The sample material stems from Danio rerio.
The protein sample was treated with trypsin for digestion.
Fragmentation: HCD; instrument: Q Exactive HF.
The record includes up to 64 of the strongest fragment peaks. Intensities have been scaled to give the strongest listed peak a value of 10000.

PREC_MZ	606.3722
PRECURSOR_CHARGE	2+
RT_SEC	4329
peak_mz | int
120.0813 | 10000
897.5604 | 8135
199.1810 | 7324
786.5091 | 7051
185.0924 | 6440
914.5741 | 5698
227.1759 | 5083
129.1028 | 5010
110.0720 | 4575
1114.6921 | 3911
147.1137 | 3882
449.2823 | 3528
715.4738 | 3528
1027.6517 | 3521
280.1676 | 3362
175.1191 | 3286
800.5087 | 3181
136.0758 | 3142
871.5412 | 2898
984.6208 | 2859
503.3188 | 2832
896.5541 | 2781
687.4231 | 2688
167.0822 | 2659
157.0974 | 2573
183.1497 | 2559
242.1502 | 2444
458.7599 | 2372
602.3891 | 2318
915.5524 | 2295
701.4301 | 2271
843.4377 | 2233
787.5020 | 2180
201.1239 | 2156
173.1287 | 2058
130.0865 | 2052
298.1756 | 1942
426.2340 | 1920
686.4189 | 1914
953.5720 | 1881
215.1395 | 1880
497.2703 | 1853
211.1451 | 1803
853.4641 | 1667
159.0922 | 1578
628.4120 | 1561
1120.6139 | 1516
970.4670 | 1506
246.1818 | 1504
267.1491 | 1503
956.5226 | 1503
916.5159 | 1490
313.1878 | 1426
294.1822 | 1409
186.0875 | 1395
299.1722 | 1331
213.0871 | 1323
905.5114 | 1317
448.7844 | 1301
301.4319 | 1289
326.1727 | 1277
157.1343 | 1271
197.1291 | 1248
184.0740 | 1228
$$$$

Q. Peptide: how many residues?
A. Its length is 12 residues.

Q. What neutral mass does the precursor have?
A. 1210.730 Da, found by subtracting 1.00728 from the m/z and multiplying the difference by 2.

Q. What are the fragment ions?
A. y1 +K (147.1137), y2 +V (246.1818), y5 +SGI (503.3188), y6 +V (602.3891), y7 +I (715.4738), y8 +A (786.5091), y9 +Q (914.5741), y10 +I (1027.6517), y11 +S (1114.6921), b2 +PS (185.0924), b3 +I (298.1756), b4 +Q (426.2340), b5 +A (497.2703), y1-H2O (129.1028), y1-NH3 (130.0865), y9-H2O (896.5541), y9-H2O^2+ (448.7844), y9-NH3^2+ (449.2823), b2-H2O (167.0822), b3-H2O (280.1676), a2 (157.0974), int IQA (313.1878)

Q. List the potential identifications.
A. PSIQAIVSGIVK
Estimated confidence: 99%

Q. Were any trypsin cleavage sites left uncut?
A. There are none.

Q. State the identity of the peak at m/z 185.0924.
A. You are looking at b2 at m/z 185.0924, which corresponds to the first 2 residues (PS), charge 1+.

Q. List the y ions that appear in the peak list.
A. y1, y2, y5, y6, y7, y8, y9, y10 and y11.

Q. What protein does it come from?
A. Neutral ceramidase (asah2, Q5W7F1), residues 175 to 186.